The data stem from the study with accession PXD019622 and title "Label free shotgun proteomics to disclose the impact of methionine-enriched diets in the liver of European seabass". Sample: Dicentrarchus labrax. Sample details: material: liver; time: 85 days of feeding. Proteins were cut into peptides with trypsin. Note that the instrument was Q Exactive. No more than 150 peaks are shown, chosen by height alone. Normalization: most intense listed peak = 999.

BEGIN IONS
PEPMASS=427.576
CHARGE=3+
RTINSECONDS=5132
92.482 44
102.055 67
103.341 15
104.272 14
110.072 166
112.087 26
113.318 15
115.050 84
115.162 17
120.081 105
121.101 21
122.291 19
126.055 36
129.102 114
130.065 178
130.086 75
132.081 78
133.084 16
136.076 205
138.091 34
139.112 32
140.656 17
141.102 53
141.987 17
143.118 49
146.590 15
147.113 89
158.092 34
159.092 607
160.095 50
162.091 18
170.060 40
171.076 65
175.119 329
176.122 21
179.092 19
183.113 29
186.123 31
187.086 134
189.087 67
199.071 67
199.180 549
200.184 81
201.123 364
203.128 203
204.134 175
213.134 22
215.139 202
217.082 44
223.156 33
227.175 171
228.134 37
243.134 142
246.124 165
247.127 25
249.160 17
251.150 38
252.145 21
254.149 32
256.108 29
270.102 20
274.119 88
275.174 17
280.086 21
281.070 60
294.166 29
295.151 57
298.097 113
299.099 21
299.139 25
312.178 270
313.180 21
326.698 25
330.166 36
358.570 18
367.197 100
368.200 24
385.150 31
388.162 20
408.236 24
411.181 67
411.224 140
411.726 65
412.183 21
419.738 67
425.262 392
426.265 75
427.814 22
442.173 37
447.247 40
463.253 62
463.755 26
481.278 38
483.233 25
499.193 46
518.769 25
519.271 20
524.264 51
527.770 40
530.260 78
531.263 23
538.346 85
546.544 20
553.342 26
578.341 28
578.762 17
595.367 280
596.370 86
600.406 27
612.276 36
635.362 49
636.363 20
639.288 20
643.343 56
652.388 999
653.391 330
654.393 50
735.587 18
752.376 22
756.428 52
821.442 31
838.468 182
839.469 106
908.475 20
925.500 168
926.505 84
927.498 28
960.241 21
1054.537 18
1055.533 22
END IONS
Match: ILESWGGILHR (0.99)
Molecular formula: C59H93N17O15
Monoisotopic mass: 1279.7037 Da
Cleavages seen: 9 of 10
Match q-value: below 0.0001
Protein: Rab-GAP TBC domain-containing protein (rabgap1l, A0A8C4HNZ1)
Marked peaks: 175.119: y1; 312.178: y2; 425.262: y3; 213.134: y3^2+; 538.346: y4; 595.367: y5; 652.388: y6; 326.698: y6^2+; 838.468: y7; 419.738: y7^2+; 925.500: y8; 463.253: y8^2+; 1054.537: y9; 527.770: y9^2+; 227.175: b2; 158.092: y1-NH3; 294.166: y2-H2O; 295.151: y2-NH3; 408.236: y3-NH3; 578.341: y5-NH3; 635.362: y6-NH3; 821.442: y7-NH3; 411.224: y7-NH3^2+; 908.475: y8-NH3; 518.769: y9-H2O^2+; 199.180: a2; 115.050: internal-GG; 189.087: internal-ES-CO; 199.071: internal-ES-H2O; 215.139: internal-LE-CO; 217.082: internal-ES; 223.156: internal-LH-CO; 228.134: internal-GGI; 243.134: internal-LE; 246.124: internal-SW-CO; 251.150: internal-LH; 256.108: internal-SW-H2O; 274.119: internal-SW; 330.166: internal-LES; 388.162: internal-SWGG; 102.055: imm(E); 110.072: imm(H); 112.087: imm(R-NH3); 159.092: imm(W); 160.095: imm(W) isotope; 176.122: y1 isotope; 200.184: a2 isotope; 247.127: internal-SW-CO isotope; 313.180: y2 isotope; 411.726: y7-NH3^2+ isotope; 426.265: y3 isotope; 463.755: y8^2+ isotope; 519.271: y9-H2O^2+ isotope; 596.370: y5 isotope; 636.363: y6-NH3 isotope; 653.391: y6 isotope; 654.393: y6 2nd isotope; 839.469: y7 isotope; 926.505: y8 isotope; 1055.533: y9 isotope